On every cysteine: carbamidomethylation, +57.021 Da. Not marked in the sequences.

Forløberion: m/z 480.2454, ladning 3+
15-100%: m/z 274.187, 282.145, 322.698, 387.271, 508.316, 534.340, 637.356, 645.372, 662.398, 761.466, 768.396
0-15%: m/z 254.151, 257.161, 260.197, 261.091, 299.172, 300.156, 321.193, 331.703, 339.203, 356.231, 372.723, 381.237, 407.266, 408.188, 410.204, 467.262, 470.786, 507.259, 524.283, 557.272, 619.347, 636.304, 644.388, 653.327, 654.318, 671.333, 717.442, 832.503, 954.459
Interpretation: EKVQGEMETFLK
Probability correct: 99%
Could also be: none close
Elemental formula: C63H103N15O21S
Theoretical neutral mass: 1437.7174 Da
Precursor error: -2.1 ppm
Intensity explained: 21%
Bond coverage: 6 of 11
Taxon: Myxococcus xanthus
Fragment matches: [(260.197, "y(2)"), (407.266, "y(3)"), (508.316, "y(4)"), (637.356, "y(5)"), (768.396, "y(6)"), (954.459, "y(8)"), (671.333, "b(6)"), (619.347, "y(5)-H2O"), (339.203, "b(3)-H2O"), (467.262, "b(4)-H2O"), (524.283, "b(5)-H2O"), (653.327, "b(6)-H2O"), (356.231, "int KVQ")]

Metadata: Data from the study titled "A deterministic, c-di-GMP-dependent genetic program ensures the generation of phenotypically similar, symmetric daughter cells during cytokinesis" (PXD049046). The sample was prepared from Myxococcus xanthus. The digestion used trypsin. MS2 spectra: HCD, acquired on Orbitrap Exploris 480.